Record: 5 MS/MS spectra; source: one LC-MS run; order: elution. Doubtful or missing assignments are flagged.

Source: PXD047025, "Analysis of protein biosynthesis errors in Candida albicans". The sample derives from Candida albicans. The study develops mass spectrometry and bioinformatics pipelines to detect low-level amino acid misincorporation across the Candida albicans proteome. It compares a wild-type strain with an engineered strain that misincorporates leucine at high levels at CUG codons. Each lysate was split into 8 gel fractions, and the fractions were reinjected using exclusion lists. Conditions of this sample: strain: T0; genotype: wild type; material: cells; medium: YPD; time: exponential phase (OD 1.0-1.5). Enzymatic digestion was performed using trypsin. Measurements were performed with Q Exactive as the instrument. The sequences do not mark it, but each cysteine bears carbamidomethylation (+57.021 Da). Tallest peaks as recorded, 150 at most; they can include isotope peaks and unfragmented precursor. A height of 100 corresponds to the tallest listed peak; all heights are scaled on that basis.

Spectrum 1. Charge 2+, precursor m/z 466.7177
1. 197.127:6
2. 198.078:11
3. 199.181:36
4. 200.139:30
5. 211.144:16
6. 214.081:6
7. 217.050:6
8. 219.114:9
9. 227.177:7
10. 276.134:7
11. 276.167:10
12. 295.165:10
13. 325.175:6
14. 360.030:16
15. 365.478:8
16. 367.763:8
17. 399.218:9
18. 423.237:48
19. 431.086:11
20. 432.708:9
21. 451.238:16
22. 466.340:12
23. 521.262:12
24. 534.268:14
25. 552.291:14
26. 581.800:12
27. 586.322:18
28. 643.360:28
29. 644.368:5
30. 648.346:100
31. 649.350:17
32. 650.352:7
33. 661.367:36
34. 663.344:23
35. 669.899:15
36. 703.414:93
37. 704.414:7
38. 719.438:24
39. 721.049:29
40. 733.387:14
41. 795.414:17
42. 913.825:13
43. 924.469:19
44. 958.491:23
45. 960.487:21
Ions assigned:
276.167	y2
423.237	y3
276.134	b2
Candidates: {"FQM[+15.9949]SFTR": 0.30}

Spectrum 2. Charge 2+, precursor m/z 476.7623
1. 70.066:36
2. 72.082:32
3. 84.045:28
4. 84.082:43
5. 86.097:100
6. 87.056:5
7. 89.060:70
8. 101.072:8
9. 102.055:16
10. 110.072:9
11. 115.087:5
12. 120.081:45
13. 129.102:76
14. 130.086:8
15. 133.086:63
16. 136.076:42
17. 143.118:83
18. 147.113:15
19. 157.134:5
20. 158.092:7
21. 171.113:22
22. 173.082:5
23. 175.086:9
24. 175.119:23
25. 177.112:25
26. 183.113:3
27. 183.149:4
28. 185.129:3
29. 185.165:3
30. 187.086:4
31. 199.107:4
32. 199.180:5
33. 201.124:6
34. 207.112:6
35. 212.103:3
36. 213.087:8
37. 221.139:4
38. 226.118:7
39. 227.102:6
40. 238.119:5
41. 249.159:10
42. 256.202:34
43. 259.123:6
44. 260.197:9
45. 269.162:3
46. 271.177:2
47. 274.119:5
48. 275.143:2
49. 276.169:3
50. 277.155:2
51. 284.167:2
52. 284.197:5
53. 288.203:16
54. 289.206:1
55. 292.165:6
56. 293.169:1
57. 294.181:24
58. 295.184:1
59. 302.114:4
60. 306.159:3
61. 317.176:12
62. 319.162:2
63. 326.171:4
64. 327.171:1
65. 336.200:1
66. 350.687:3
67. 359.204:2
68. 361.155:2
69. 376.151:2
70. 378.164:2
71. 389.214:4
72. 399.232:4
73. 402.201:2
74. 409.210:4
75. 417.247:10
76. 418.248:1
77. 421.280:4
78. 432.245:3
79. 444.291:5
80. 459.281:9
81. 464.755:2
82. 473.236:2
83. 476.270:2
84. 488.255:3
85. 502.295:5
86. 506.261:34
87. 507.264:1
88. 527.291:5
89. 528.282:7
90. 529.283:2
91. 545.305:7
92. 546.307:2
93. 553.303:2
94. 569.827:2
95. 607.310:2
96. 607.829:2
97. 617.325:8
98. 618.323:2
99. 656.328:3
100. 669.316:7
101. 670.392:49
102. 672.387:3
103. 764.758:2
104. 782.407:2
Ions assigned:
147.113	y1
294.181	y2
409.210	y3
506.261	y4
782.407	y6
171.113	b2
284.197	b3
129.102	y1-H2O
130.086	y1-NH3
276.169	y2-H2O
277.155	y2-NH3
488.255	y4-H2O
143.118	a2
256.202	a3
213.087	PD internal
376.151	YPD internal
70.066	imm(P)
72.082	imm(V)
84.082	imm(K-NH3)
86.097	imm(L/I)
120.081	imm(F)
136.076	imm(Y)
295.184	y2 13C
507.264	y4 13C
Candidates: {"AVLYPDFK": 0.80}

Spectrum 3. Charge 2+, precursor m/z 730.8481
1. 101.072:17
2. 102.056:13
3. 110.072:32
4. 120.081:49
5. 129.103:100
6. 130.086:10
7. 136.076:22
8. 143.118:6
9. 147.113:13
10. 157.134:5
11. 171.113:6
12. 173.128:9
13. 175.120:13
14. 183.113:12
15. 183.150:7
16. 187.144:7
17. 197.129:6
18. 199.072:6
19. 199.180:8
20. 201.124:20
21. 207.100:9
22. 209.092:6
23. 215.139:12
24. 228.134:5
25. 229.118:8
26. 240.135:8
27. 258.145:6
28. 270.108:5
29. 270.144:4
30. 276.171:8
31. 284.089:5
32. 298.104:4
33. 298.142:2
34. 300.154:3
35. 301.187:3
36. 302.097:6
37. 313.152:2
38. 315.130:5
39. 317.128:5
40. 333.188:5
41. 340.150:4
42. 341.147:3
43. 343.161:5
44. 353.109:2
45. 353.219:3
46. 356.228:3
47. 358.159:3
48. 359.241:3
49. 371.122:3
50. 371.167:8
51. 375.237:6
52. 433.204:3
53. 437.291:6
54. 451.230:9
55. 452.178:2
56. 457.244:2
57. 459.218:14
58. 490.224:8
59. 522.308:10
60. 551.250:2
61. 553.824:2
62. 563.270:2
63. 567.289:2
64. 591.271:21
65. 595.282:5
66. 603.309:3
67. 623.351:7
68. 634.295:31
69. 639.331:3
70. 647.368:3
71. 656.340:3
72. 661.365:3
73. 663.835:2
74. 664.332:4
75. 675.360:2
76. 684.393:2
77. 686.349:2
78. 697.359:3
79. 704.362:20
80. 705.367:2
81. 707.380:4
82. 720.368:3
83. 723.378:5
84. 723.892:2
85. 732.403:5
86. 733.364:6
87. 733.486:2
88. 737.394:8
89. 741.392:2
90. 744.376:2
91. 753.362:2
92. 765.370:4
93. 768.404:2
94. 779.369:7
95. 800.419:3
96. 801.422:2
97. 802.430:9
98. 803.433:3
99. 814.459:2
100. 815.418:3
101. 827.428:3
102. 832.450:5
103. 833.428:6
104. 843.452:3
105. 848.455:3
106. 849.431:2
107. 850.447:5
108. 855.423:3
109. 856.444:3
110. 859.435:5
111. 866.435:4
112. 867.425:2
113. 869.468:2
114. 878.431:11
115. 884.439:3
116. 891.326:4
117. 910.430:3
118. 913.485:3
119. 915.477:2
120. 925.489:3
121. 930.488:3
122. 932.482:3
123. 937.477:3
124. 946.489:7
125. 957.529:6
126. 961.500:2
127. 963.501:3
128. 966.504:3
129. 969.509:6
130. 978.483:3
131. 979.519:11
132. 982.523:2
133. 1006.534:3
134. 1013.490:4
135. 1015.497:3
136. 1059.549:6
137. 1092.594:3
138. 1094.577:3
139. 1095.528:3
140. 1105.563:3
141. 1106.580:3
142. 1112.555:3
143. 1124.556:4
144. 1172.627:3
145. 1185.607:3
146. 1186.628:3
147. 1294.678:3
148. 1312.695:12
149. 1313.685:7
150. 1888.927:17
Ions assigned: none made
Candidates: no confident match

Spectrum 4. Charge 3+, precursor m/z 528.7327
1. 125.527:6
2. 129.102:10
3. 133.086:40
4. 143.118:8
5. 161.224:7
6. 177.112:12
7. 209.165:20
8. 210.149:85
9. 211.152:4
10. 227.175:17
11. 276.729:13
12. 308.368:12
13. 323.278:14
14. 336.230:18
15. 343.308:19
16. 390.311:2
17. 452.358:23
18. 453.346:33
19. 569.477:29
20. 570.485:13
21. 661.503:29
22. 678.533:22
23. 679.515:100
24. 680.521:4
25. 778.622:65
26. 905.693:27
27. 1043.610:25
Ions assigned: none made
Candidates: unknown

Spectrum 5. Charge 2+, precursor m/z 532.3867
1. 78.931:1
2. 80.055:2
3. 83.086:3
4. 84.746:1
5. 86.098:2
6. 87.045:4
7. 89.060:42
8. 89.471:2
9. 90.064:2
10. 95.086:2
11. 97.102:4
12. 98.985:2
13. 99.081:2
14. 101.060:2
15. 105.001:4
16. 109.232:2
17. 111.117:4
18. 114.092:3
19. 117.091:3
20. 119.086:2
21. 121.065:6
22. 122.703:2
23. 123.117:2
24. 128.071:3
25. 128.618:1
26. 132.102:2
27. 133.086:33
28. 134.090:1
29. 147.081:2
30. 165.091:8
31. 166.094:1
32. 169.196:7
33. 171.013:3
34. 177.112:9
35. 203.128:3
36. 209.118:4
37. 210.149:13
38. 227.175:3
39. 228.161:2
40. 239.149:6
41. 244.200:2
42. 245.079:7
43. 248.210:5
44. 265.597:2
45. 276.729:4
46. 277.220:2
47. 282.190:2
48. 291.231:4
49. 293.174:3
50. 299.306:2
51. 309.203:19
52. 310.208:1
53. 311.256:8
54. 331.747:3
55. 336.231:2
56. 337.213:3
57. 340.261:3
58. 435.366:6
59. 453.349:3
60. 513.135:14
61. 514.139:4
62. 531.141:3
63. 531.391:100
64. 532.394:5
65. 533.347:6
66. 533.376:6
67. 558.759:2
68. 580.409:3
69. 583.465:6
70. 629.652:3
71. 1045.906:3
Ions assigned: none made
Candidates: unidentified